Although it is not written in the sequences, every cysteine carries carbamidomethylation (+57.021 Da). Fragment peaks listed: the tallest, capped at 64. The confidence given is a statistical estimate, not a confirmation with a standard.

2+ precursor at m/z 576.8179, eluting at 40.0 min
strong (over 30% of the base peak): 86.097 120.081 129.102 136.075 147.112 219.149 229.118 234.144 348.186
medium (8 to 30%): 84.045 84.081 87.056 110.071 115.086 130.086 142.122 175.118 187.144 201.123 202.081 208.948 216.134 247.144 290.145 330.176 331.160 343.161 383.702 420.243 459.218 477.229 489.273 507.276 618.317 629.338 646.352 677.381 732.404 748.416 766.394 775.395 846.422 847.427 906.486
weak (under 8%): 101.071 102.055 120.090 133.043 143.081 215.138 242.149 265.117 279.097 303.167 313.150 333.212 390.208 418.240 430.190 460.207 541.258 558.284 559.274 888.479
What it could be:
  FVGTAGLSSSVK - 0.95
Modifications: none; Chemical formula: C51H85N13O17; Monoisotopic mass: 1151.6186 Da; Error: +2.3 ppm; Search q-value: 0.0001; Protein's organism: Felis catus
Assigned peaks:
  120.081 imm. F
  219.149 a2
  86.097 imm. L/I
  129.102 y1-18
  147.112 y1
  906.486 y10
  84.081 imm. K-17
  247.144 b2
  748.416 y8
  677.381 y7
  130.086 y1-17
  507.276 y5
  420.243 y4
  646.352 b7
  242.149 internal AGL
  888.479 y10-18
  333.212 y3

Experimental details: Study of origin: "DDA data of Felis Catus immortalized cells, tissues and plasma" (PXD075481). The origin of the sample is Felis catus. Resource study building a PeptideAtlas of the domestic cat proteome from immortalized feline cell lines, several tissues and serum using DDA proteomics. Tissues come from a single healthy cat, acquired as technical replicate runs; the aim is identification coverage, not comparison between groups. Recorded for this sample: material: brain tissue; health: healthy. Protease: trypsin. The spectra come from Q Exactive HF, and fragmentation was by HCD.